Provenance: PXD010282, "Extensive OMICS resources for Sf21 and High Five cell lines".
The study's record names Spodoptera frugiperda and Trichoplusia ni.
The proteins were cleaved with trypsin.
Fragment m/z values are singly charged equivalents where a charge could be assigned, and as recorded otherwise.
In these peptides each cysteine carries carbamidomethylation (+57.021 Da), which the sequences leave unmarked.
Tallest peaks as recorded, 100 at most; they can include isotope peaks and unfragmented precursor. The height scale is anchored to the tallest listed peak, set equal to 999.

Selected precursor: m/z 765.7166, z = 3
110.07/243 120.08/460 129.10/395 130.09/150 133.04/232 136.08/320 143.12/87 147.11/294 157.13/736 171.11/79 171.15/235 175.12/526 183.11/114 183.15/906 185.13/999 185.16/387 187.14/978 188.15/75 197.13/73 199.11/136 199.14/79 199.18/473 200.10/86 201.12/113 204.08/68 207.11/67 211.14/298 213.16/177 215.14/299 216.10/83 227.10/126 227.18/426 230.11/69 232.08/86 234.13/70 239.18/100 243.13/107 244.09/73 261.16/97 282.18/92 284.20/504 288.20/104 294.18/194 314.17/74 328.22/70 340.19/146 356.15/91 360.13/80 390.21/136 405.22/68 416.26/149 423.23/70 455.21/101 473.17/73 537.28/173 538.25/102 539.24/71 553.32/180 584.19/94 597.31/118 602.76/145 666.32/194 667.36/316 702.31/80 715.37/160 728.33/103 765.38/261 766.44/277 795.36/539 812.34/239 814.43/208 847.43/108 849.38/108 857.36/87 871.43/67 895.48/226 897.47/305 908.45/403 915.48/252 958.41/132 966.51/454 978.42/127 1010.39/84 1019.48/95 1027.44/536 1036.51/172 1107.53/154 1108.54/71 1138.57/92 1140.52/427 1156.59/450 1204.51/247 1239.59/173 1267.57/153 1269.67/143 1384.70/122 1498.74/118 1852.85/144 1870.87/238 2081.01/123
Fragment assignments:
ion	m/z
y6	795.36
y1	175.12
immonium F	120.08
y7	908.45
b8-H2O	897.47
b8	915.48
immonium C(cam)	133.04
b7	814.43
y5	666.32
y4	537.28
y8	1036.51
b6	715.37
y10	1267.57
y3	390.21
y8-NH3	1019.48
b15-NH3^2+	871.43
Sequence: KLEDTQVTLCAQLEEFSQR
P(correct): 99%
Modified residues: only the fixed ones
Monoisotopic mass: 2294.1213 Da
Matched intensity: 19%
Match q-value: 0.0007
From protein: Rho-associated protein kinase let-502 (LOC118273703, A0A9R0DTQ2)
Organism: Spodoptera frugiperda
Measured neutral mass: 2294.128 Da